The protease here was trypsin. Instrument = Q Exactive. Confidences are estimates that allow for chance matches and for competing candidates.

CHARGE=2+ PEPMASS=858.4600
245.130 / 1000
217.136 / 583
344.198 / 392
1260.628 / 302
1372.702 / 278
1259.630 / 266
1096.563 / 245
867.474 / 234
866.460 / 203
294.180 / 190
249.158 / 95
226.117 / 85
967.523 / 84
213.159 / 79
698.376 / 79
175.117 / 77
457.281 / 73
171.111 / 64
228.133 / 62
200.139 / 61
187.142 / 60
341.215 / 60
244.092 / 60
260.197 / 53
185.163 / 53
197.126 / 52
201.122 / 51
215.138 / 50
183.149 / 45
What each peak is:
y2 +FK: 294.180
y6: 698.376
y8 +PA: 866.460
y9 +T: 967.523
y10 +E: 1096.563
y11 +Y: 1259.630
y12 +L: 1372.702
b2 +ML: 245.130
b3 +V: 344.198
b4 +L: 457.281
a2: 217.136
int(LV-CO): 185.163
int(LV): 213.159
int(PAG): 226.117
y11 M+1: 1260.628
Candidate sequences: {"MLVLYETPAGYALFK": "99%"}
Mods: none
Elemental formula: C83H126N16O21S
Calculated mass: 1714.9004 Da
Intensity explained: 79%
Backbone bonds with an ion: 8 of 14
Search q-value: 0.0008
Neutral mass: 1714.905 Da